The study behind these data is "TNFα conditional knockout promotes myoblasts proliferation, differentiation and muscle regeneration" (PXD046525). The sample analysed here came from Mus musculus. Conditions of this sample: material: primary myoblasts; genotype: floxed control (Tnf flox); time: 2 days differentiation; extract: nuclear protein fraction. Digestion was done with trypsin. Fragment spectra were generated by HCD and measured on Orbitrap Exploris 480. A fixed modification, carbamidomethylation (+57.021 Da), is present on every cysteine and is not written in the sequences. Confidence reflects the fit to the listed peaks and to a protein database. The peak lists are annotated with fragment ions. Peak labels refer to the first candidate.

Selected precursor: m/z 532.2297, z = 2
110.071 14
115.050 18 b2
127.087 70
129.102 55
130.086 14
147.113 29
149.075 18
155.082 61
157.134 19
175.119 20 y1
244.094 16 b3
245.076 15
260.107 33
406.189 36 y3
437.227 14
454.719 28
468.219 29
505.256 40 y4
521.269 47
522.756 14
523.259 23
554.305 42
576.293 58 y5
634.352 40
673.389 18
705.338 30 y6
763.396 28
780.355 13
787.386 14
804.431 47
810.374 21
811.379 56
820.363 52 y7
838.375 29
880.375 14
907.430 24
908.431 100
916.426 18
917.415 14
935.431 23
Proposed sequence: GGEDEAVCAR 0.99
PTMs: only the fixed ones | Precursor error: +4.5 ppm | Bonds covered: 7 of 9 | Protein: Microtubule-associated protein 1S (Map1s, Q8C052) | Species: Mus musculus | Measured neutral mass: 1062.445 Da | Residues the ladder does not order: C8-A9